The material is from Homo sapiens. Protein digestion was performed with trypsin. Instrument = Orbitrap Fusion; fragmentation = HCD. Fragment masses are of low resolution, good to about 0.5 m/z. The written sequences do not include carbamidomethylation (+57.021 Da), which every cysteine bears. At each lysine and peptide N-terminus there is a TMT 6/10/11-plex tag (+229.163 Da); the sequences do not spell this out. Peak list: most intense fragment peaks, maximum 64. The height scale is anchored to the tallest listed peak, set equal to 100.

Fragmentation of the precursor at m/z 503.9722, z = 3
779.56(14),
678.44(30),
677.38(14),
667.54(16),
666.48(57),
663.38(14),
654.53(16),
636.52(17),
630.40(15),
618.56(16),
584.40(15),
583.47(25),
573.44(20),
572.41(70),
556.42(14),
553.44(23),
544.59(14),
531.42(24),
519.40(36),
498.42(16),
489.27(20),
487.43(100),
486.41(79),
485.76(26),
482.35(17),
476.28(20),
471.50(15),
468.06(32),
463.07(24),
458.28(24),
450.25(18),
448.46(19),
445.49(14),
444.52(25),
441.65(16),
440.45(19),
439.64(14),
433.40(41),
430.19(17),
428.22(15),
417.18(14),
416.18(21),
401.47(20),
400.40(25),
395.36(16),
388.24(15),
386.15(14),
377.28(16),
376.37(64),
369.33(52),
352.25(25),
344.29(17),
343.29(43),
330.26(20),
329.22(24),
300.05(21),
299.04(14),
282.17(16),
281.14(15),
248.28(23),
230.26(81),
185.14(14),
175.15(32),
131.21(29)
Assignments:
175.15 y1 +R
369.33 y3 +PP
482.35 y4 +I
583.47 y5 +T
343.29 b1 +L
553.44 b3 +PI
654.53 b4 +T
352.25 y3-NH3
Likeliest peptide: LPITCLTIPPR [almost certain, 99%]
Formula: C66[13C]4H121N16[15N]O17S; Cleavages seen: 7 of 10; Source protein: Serine/threonine-protein kinase PLK1 (PLK1, P53350); Taxon: Homo sapiens; Order not fixed by the main ion series: P2-I3, C5-L6